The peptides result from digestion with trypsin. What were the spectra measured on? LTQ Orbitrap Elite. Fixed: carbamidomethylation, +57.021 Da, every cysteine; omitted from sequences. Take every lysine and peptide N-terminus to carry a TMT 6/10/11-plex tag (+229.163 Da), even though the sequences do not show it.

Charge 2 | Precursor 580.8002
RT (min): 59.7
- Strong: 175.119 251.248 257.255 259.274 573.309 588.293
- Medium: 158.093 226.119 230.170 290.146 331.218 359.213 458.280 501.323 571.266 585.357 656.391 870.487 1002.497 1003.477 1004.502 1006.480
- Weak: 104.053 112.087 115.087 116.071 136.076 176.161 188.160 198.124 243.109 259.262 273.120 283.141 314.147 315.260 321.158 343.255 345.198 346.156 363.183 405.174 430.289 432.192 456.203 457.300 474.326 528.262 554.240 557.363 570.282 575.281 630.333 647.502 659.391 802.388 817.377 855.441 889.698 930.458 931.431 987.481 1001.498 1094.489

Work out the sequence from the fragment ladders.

The precursor at m/z 580.8002 with charge 2+ has a neutral mass of 1159.586 Da.

In the y series, reading runs from the C-terminus and begins at water plus a proton (19.018):
y1 175.119: +156.101 = R
y3 363.183: +188.064 = a gap, perhaps G + M, or S + T
y5 588.293: +225.110 = a gap, perhaps P + Q
y7 802.388: +214.095 = a gap, perhaps D + V
The last y ion falls 358.21 short of MH+, which corresponds to E with the terminal +229.16

We read the b series from the N-terminus, starting from a proton (1.007):
b1 359.213: +358.206 = E with the terminal +229.16
b2 458.280: +99.067 = V
b3 573.309: +115.029 = D
b(n) 855.441: +282.132 = residues not identified by this step
Interval from the last b ion to the full peptide (MH+ less H2O): 287.14 = a gap, perhaps M + R, or T + W

The complement of y 363.183 lies 57.02 from b 855.441: G
The complement of y 175.119 lies 131.04 from b 855.441: M

Putting the steps together: EVD[gap 225.110]GMR. This is not a full sequence.

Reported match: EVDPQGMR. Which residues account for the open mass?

PQ weighs 225.111, for the gap of 225.110.
Calculated mass 1159.586 Da; observed 1159.586 Da.

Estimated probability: 95%
Fragment matches:
mz,ion
104.05,imm(M)
112.09,imm(R-NH3)
158.09,y1-NH3
175.12,y1
230.17,cleaved tag
283.14,internal PQG
331.22,a1
346.16,y3-NH3
359.21,b1
363.18,y3
430.29,a2
458.28,b2
571.27,y5-NH3
573.31,b3
588.29,y5
802.39,y7
855.44,b6
Looks chimeric with: LNQAVDDR, charge 2, m/z 580.32; its peaks: y2 290.15, y3 405.17, b2 457.30, y5 575.28, b3 585.36, b4 656.39, y7 817.38, b6 870.49